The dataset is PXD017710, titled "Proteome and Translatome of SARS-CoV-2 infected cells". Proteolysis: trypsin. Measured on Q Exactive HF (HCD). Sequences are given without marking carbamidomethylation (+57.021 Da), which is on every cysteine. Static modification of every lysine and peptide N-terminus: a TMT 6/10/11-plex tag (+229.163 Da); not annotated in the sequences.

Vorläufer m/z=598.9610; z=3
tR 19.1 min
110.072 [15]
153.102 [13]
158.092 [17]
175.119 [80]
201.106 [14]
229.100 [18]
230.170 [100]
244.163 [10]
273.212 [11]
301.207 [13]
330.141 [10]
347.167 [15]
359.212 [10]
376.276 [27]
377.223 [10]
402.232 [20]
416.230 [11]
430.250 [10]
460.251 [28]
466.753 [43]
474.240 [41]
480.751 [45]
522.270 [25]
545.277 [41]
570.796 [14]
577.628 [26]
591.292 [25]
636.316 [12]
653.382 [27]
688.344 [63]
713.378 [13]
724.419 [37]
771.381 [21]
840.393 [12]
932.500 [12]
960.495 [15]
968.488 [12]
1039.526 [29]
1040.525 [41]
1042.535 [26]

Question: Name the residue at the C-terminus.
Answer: Arginine, R.

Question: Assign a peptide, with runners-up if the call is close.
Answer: REGTGTEM[Oxidation]PMIGDR
How sure: 99%
Next best: nothing close

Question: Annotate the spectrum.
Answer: 158.09 is y1-NH3, 175.12 is y1, 230.17 is tag ion, 330.14 is y3-NH3, 347.17 is y3, 416.23 is b6++, 460.25 is y4, 480.75 is b7++, 577.63 is parent-CH4SO+++, 591.29 is y5, 688.34 is y6, 713.38 is b5-NH3, 771.38 is y7-CH4SO, 932.50 is a7, 960.50 is b7

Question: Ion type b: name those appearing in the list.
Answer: b6 and b7.